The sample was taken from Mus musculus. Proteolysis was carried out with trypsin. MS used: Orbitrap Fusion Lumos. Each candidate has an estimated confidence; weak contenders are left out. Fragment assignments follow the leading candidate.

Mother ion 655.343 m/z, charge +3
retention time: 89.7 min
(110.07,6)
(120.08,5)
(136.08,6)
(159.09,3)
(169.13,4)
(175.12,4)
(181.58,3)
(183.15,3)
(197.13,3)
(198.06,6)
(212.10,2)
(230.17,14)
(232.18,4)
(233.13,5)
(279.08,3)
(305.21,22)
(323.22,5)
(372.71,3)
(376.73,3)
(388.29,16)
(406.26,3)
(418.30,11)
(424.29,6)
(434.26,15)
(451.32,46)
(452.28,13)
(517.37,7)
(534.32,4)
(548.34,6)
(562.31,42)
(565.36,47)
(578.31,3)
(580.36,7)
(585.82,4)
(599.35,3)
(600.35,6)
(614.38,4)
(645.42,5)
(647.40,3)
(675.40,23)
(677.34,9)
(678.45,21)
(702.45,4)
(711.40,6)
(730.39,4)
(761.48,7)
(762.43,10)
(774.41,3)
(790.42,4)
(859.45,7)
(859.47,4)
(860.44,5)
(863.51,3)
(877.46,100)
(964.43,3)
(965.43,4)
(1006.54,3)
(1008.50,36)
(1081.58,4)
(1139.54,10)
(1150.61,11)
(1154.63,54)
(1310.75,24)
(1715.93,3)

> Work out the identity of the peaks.
y1 +K[TMTpro] (451.32); y2 +N (565.36); y3 +I (678.45); b1 +[TMTpro]-E (434.26); b2 +Q (562.31); b3 +L (675.40); b4 +S (762.43); b5 +D (877.46); b6 +M (1008.50); b7 +M (1139.54); y2-17 (548.34); y4-64 (761.48); b5-18 (859.45); a1 (406.26); a2 (534.32); a3 (647.40); int MM[Oxidation] (279.08); tag ion (305.21)

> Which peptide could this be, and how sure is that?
{"[TMTpro]-EQLSDMMM[Oxidation]INK[TMTpro]": "95%"}

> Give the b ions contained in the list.
b1, b2, b3, b4, b5, b6 and b7.